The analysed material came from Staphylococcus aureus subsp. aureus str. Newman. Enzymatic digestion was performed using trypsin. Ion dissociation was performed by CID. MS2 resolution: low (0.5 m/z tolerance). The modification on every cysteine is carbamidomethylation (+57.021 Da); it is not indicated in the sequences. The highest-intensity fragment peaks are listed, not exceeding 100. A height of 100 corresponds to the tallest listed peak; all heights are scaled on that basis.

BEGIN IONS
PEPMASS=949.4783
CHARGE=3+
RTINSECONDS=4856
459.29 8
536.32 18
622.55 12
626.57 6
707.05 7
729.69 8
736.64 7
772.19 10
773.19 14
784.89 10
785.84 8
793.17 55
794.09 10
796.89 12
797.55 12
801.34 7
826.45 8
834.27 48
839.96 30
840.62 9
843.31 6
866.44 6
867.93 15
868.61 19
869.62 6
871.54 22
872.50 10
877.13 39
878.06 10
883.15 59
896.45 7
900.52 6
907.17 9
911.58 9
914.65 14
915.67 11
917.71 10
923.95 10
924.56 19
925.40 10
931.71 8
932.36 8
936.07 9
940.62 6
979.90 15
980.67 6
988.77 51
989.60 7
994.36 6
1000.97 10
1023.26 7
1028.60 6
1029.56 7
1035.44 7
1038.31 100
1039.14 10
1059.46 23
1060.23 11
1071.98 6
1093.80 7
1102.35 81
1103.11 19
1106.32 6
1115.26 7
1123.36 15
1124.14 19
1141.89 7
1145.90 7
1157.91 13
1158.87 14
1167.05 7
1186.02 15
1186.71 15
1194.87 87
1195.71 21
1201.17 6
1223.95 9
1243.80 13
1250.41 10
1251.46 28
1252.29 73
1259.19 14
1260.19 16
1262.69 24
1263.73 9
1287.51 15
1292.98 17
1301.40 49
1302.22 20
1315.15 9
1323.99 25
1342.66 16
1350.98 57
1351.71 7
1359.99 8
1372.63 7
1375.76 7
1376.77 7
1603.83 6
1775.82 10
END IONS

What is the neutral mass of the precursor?
Applying (m/z − 1.00728) × 3 yields 2845.413 Da.

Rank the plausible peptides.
{"SLEEGQKVEFDIVEGDRGEQAANVVK": "near certain"}

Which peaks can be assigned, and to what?
y(10)++	536.32
y(11)	1186.71
y(12)	1243.80
y(12)++	622.55
y(13)	1372.63
y(14)++	736.64
y(15)++	793.17
y(17)++	923.95
y(18)++	988.77
y(19)++	1038.31
y(20)++	1102.35
y(23)++	1259.19
y(23)+++	839.96
y(24)++	1323.99
y(24)+++	883.15
b(8)	871.54
b(11)	1262.69
b(12)	1375.76
b(14)	1603.83
b(16)	1775.82
b(19)++	1059.46
b(21)+++	773.19
b(23)++	1251.46
b(24)++	1301.40
b(24)+++	867.93
b(25)++	1350.98
b(22)+++ or y(22)+++	796.89
y(22)++ or b(22)++	1194.87
b(8) isotope	872.50
b(11) isotope	1263.73
b(12) isotope	1376.77

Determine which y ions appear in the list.
y10, y11, y12, y13, y14, y15, y17, y18, y19, y20, y23 and y24.

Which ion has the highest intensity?
For m/z 1038.31, the assignment is y(19)++: the last 19 residues (VEFDIVEGDRGEQAANVVK), charge 2+.

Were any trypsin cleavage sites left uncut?
Missed cleavages: 2; C-terminal to K7 and R17.

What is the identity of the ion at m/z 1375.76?
The ion b(12) gives the peak at m/z 1375.76; it corresponds to the first 12 residues (SLEEGQKVEFDI), charge 1+.